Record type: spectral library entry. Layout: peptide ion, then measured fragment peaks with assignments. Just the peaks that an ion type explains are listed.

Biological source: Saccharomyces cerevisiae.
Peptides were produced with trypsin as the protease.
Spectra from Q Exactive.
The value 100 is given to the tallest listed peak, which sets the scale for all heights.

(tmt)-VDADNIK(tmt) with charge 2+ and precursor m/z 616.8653
230.17 100 tag ion
301.24 16 a1
329.24 14 b1
376.28 35 y1
416.14 3 int. DADN
444.27 33 b2
487.31 2 a3
489.36 9 y2
515.30 6 b3
586.38 3 y3-NH3
603.40 26 y3
607.86 2 precursor-H2O²⁺
608.35 3 precursor-NH3²⁺
630.33 34 b4
716.38 5 a5
718.43 6 y4
744.37 27 b5
789.47 17 y5
829.46 9 a6
857.46 12 b6
904.49 16 y6
Estimated confidence: 0.99

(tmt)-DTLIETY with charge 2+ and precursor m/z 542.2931
136.08 100 immonium Y
182.08 49 y1
230.17 83 tag ion
283.13 17 y2
317.20 5 a1
345.20 16 b1
418.25 10 a2
446.25 54 b2
531.34 24 a3
559.33 83 b3
672.41 34 b4
773.47 5 a5
801.46 19 b5
Estimated confidence: 0.98